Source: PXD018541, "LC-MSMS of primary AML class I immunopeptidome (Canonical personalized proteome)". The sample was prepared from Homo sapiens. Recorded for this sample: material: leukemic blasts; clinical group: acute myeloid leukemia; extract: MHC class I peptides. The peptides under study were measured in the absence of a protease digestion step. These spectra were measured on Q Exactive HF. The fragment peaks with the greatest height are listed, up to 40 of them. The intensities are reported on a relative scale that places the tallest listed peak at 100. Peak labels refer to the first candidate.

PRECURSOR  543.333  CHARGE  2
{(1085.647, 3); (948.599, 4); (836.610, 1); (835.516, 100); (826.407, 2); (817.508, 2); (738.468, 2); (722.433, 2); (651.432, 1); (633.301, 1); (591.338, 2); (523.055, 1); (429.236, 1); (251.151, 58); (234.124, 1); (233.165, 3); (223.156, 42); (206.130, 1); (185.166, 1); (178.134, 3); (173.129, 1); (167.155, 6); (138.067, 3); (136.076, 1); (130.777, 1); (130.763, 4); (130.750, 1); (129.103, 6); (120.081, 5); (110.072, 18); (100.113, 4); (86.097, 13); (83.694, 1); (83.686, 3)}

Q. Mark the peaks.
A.
* 651.43 = y5
* 738.47 = y6 +S
* 835.52 = y7 +P
* 948.60 = y8 +L
* 251.15 = b2 +HL
* 817.51 = y7-H2O
* 223.16 = a2
* 591.34 = internal PSHIR
* 86.10 = imm L/I
* 110.07 = imm H

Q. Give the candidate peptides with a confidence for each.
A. HLPSHIRIL
Confidence in the match: high, 99%

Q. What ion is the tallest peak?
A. m/z 835.516 = y7; the last 7 residues (PSHIRIL), charge 1+.